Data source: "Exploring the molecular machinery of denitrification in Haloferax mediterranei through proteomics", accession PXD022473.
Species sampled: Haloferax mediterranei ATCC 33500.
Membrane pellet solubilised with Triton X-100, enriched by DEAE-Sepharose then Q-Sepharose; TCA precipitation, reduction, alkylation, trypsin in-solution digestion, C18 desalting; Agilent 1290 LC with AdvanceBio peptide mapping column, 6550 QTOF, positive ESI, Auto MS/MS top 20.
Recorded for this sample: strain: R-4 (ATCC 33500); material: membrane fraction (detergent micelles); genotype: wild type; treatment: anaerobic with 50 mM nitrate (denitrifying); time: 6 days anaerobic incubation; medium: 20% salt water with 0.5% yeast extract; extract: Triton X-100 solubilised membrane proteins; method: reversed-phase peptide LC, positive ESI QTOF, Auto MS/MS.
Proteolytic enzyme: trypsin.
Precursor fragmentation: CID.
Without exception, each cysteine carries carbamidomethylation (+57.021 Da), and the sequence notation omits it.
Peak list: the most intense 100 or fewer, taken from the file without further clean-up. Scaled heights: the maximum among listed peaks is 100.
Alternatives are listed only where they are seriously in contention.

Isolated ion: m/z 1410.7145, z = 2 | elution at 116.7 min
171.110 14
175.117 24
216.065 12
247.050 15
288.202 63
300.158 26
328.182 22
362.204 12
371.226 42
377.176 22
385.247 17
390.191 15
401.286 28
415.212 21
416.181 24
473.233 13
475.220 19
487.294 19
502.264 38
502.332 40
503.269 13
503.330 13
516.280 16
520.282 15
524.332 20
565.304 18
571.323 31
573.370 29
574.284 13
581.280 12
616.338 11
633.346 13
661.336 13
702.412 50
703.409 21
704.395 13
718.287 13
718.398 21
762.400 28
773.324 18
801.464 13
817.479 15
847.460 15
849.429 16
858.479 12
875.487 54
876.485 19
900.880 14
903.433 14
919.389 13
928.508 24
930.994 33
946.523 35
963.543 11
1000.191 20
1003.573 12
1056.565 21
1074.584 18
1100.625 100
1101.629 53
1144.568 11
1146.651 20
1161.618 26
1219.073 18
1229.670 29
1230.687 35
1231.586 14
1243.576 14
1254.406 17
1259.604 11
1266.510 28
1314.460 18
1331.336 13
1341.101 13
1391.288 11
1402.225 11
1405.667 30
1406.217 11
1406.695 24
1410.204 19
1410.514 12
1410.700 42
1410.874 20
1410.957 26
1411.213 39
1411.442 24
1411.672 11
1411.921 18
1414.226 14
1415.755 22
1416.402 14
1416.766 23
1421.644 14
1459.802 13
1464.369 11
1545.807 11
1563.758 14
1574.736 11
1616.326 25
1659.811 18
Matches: {"AVTTFLELAQSDEWEPTTVEATILR": "99%"}
Modified residues: none | Precursor error: -3.0 ppm | Backbone bonds with an ion: 17 of 24 | Neutral mass: 2819.414 Da
Explained peaks: 171.110: b(2), 175.117: y(1), 288.202: y(2), 362.204: internal-TFL, 401.286: y(3), 502.264: b(5)-H2O, 502.332: y(4), 503.269: b(5)-H2O iso1, 520.282: b(5), 573.370: y(5), 702.412: y(6), 762.400: b(7), 875.487: b(8), 876.485: b(8) iso1, 928.508: b(9)-H2O, 946.523: b(9), 1003.573: y(9), 1056.565: b(10)-H2O, 1074.584: b(10), 1100.625: y(10), 1101.629: y(10) iso1, 1144.568: b(11)-NH3, 1161.618: b(11), 1229.670: y(11), 1259.604: b(12)-NH3, 1402.225: p-NH3^2+, 1405.667: b(13), 1415.755: y(12), 1416.766: y(12) iso1, 1574.736: b(14)-NH3, 1659.811: y(14)